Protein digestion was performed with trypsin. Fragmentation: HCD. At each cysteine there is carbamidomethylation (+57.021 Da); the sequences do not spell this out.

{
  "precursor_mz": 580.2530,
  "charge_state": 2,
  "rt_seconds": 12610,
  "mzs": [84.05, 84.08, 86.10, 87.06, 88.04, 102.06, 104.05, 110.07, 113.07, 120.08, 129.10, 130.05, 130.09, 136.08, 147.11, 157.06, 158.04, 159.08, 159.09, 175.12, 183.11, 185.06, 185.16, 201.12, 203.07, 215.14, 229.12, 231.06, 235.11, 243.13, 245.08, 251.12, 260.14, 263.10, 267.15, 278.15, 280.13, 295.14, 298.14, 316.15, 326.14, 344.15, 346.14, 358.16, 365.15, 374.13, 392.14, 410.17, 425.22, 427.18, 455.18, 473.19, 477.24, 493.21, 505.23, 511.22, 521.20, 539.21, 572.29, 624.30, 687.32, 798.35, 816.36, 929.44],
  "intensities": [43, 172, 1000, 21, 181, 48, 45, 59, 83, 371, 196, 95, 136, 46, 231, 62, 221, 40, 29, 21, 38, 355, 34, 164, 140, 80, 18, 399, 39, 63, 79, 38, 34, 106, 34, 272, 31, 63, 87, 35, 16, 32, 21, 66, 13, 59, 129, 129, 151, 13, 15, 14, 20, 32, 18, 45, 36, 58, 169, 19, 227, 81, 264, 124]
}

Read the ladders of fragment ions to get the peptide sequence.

The precursor, m/z 580.2530 with charge state 2+, has neutral mass 1158.491 Da.

y series, read from the C-terminus, starting from water plus a proton (19.018):
y1 147.11: +128.09 = K
y2 278.15: +131.04 = M
y3 425.22: +147.07 = F
y4 572.29: +147.07 = F
y5 687.32: +115.03 = D
y6 816.36: +129.04 = E
y7 929.44: +113.08 = L/I
Beyond the last y ion, up to the whole peptide (MH+): 230.06 = maybe D + D

With a proton (1.007) as the starting point, the b ladder from the N-terminus reads:
b2 231.06: +230.05 = maybe D + D
b3 344.15: +113.09 = L/I
b4 473.19: +129.04 = E

Result: <gap 230.05>LEDFFMK, incomplete where a mass is shown. Leu and Ile weigh the same, so both are written L.

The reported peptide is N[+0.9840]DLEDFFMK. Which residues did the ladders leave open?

N[+0.9840]D weighs 230.054, for the gap of 230.05.
The whole peptide comes to 1158.490 Da, against 1158.491 measured.

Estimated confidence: 0.99
Identified fragments: [(84.05, "E-H2O immonium"), (84.08, "K-NH3 immonium"), (86.10, "L/I immonium"), (88.04, "a1"), (102.06, "E immonium"), (104.05, "M immonium"), (120.08, "F immonium"), (129.10, "y1-H2O"), (130.09, "y1-NH3"), (147.11, "y1"), (201.12, "int(DL-CO)"), (203.07, "a2"), (215.14, "int(LE-CO)"), (229.12, "int(DL)"), (231.06, "b2"), (235.11, "int(DF-CO)"), (243.13, "int(LE)"), (245.08, "int(ED)"), (260.14, "y2-H2O"), (263.10, "int(DF)"), (267.15, "int(FF-CO)"), (278.15, "y2"), (295.14, "int(FF)"), (316.15, "a3"), (326.14, "b3-H2O"), (344.15, "b3"), (358.16, "int(DLE)"), (374.13, "int(EDF-H2O)"), (392.14, "int(EDF)"), (410.17, "int(DFF)"), (425.22, "y3"), (455.18, "b4-H2O"), (473.19, "b4"), (539.21, "int(EDFF)"), (572.29, "y4"), (687.32, "y5"), (798.35, "y6-H2O"), (816.36, "y6"), (929.44, "y7")]